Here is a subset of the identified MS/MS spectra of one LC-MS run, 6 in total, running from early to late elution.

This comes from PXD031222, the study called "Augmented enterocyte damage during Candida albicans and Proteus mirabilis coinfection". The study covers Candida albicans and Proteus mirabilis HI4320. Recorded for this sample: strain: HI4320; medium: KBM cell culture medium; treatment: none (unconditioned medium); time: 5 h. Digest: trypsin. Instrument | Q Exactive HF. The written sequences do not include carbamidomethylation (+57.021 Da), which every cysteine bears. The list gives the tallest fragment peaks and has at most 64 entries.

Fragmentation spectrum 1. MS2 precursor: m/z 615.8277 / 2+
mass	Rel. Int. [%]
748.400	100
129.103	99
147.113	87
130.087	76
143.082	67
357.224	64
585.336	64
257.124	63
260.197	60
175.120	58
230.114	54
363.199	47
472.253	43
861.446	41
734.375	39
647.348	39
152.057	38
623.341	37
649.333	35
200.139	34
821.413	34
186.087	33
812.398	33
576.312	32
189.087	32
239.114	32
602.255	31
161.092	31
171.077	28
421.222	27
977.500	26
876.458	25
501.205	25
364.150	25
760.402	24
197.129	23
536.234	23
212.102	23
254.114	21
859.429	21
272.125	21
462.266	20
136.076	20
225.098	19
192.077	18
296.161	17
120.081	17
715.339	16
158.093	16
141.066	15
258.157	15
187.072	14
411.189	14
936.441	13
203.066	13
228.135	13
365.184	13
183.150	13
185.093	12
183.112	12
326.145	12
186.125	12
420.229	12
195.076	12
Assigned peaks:
- y1, 147.113
- y2, 260.197
- y5, 623.341
- y6, 760.402
- y7, 861.446
- b2, 143.082
- b3, 257.124
- y1-H2O, 129.103
- y1-NH3, 130.087
- b3-H2O, 239.114
- int THS, 326.145
- int SFE, 364.150
- imm. F, 120.081
Likeliest peptide: AANITHSFEIK (0.99)

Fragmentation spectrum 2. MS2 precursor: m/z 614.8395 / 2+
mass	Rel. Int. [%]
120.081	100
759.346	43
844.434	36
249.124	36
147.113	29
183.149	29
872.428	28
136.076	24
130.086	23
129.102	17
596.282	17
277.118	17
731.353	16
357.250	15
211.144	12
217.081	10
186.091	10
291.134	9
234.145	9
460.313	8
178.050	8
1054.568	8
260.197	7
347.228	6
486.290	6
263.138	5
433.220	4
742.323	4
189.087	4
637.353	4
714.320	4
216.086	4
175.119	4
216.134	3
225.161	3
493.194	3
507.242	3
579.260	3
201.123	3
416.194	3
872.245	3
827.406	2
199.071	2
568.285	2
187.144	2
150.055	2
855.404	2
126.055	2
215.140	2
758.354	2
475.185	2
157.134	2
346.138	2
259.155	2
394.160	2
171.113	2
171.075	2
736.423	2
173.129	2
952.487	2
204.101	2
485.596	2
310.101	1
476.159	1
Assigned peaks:
- y1, 147.113
- y2, 260.197
- y3, 357.250
- b3, 433.220
- b4, 596.282
- b5, 759.346
- b6, 872.428
- y1-H2O, 129.102
- y1-NH3, 130.086
- y8-H2O, 1054.568
- b3-NH3, 416.194
- b4-NH3, 579.260
- b5-NH3, 742.323
- b6-NH3, 855.404
- a4, 568.285
- a5, 731.353
- a6, 844.434
- int IP-CO, 183.149
- int IP, 211.144
- int FE-CO, 249.124
- int FE, 277.118
- imm. F, 120.081
- imm. Y, 136.076
Likeliest peptide: RFEYYIPIK (0.99)

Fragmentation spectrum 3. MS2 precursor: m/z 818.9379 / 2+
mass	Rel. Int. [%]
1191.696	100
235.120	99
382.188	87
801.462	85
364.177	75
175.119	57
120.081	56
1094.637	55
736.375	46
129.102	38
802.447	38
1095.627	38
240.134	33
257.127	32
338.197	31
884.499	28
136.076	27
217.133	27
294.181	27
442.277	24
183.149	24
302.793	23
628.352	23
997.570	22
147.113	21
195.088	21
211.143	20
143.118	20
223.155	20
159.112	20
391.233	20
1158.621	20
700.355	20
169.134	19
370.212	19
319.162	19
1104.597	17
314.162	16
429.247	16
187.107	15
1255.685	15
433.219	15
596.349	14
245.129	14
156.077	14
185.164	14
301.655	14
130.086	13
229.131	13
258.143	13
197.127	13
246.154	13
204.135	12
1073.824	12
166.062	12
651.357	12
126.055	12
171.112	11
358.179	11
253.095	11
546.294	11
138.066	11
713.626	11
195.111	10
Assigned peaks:
- y1, 175.119
- y2, 246.154
- y4, 442.277
- y7, 801.462
- y10, 1158.621
- y11, 1255.685
- y11²⁺, 628.352
- b2, 245.129
- b3, 382.188
- y2-NH3, 229.131
- y8-CH4SO, 884.499
- y10-CH4SO, 1094.637
- y11-CH4SO, 1191.696
- y11-CH4SO²⁺, 596.349
- b3-H2O, 364.177
- a2, 217.133
- int PLM(ox), 358.179
- int PPLM(ox)PV, 651.357
- imm. F, 120.081
- imm. Y, 136.076
Likeliest peptide: FPHPPLM(ox)PVYPVAR (0.99)

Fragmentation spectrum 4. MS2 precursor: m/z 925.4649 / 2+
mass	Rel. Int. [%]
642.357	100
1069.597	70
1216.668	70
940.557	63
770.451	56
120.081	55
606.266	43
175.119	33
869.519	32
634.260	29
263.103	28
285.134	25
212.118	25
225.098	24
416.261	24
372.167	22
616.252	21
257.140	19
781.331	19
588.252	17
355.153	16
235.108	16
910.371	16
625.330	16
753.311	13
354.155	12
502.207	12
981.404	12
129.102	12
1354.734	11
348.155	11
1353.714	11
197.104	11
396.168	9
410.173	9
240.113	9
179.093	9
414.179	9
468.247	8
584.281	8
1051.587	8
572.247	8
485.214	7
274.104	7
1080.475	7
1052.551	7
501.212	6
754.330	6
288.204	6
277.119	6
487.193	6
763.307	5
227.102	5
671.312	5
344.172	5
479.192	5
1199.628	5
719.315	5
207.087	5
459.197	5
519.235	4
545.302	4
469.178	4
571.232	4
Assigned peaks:
- y1, 175.119
- y2, 288.204
- y3, 416.261
- y4, 545.302
- y5, 642.357
- y6, 770.451
- y7, 869.519
- y8, 940.557
- y9, 1069.597
- y10, 1216.668
- y11, 1353.714
- b2, 263.103
- b3, 410.173
- b5, 634.260
- b6, 781.331
- b7, 910.371
- b8, 981.404
- b9, 1080.475
- y5-NH3, 625.330
- y9-H2O, 1051.587
- b4-H2O, 479.192
- b5-H2O, 616.252
- a2, 235.108
- a5, 606.266
- int SH-CO, 197.104
- int SH-H2O, 207.087
- int SH, 225.098
- int PE, 227.102
- int HF-CO, 257.140
- int FE, 277.119
- int HF, 285.134
- int FEA, 348.155
- int FSH-H2O, 354.155
- int FSH, 372.167
- int HFE-H2O, 396.168
- int HFE, 414.179
- int PEQL, 468.247
- int HFEA, 485.214
- int DFSH, 487.193
- int SHFE, 501.212
- int FSHF, 519.235
- imm. F, 120.081
Likeliest peptide: FDFSHFEAVKPEQLR (0.99)

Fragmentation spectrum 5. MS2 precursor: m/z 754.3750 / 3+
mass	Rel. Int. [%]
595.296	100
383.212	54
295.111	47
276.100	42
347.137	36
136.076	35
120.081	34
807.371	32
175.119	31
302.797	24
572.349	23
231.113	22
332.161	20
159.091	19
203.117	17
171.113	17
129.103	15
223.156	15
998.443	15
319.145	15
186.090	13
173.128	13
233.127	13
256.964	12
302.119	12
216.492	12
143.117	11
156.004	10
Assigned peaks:
- y1, 175.119
- y3, 383.212
- y5, 595.296
- y7, 807.371
- b3, 276.100
- b4, 347.137
- y9-NH3, 998.443
- a4, 319.145
- int AV-CO, 143.117
- int AV, 171.113
- imm. F, 120.081
Likeliest peptide: AGM(ox)AVGLAGLFLEAHPDPDHAR (0.90)

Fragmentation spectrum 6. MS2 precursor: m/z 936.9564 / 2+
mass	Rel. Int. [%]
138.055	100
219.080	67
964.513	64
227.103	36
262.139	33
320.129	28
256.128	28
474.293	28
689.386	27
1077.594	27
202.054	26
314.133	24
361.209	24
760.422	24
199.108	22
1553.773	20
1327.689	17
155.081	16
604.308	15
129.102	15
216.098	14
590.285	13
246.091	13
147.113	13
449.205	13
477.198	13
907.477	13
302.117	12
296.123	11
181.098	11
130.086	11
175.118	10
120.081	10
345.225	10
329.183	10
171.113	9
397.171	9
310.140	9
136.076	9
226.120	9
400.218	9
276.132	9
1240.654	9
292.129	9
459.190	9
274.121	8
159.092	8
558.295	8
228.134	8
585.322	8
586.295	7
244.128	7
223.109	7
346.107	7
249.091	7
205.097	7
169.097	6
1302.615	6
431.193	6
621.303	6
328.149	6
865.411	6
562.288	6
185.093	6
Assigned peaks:
- y1, 147.113
- y2, 262.139
- y3, 361.209
- y4, 474.293
- y6, 689.386
- y7, 760.422
- y8, 907.477
- y9, 964.513
- y10, 1077.594
- y11, 1240.654
- y12, 1327.689
- y14, 1553.773
- b2, 219.080
- b3, 320.129
- y1-H2O, 129.102
- y1-NH3, 130.086
- y2-H2O, 244.128
- y5-NH3, 585.322
- b2-CH4SO, 155.081
- b3-CH4SO, 256.128
- b3-H2O, 302.117
- a3, 292.129
- int IG, 171.113
- int TP-H2O, 181.098
- int TP, 199.108
- int GF, 205.097
- int SQ, 216.098
- int PE, 227.103
- int M(ox)T, 249.091
- int GFA, 276.132
- int PES-H2O, 296.123
- int TPE-H2O, 310.140
- int PES, 314.133
- int TPE, 328.149
- int SQL, 329.183
- int ASQL, 400.218
- int PESY, 477.198
- int PESYI, 590.285
- imm. F, 120.081
- imm. Y, 136.076
Likeliest peptide: AM(ox)TPESYIGFASQLVDK (0.99)